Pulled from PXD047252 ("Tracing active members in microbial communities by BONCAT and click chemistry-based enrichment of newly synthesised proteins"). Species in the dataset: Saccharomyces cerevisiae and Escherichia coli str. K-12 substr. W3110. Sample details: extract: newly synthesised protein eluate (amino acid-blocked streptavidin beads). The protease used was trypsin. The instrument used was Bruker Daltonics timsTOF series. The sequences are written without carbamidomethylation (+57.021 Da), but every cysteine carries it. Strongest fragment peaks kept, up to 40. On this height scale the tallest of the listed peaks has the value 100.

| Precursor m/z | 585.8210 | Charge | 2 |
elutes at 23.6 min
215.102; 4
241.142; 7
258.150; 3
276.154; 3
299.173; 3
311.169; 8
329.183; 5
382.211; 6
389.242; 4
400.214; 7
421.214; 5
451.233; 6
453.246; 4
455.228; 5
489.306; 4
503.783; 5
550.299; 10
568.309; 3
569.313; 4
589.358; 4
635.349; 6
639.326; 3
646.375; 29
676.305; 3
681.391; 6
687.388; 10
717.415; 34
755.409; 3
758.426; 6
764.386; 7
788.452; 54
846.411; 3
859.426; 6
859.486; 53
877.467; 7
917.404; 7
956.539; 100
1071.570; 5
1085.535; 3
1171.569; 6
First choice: VDPAAAGTVIEK
Confidence: 99%
Lower-ranked matches: none
Monoisotopic mass: 1169.6292 Da | Precursor mass error: -1.5 ppm | Share of listed intensity explained: 70% | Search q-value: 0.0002 | Protein match: D-galactose/methyl-galactoside binding periplasmic protein MglB (mglB, P0AEE5) | Neutral mass: 1169.627 Da | Cleavage: one end was not made by the enzyme
Fragment ions: 215.102 (b2); 276.154 (y2); 311.169 (internal PAAA); 329.183 (internal AGTV); 389.242 (y3); 589.358 (y5); 646.375 (y6); 717.415 (y7); 764.386 (b9-H2O); 788.452 (y8); 859.486 (y9); 877.467 (b10-H2O); 956.539 (y10); 1071.570 (y11)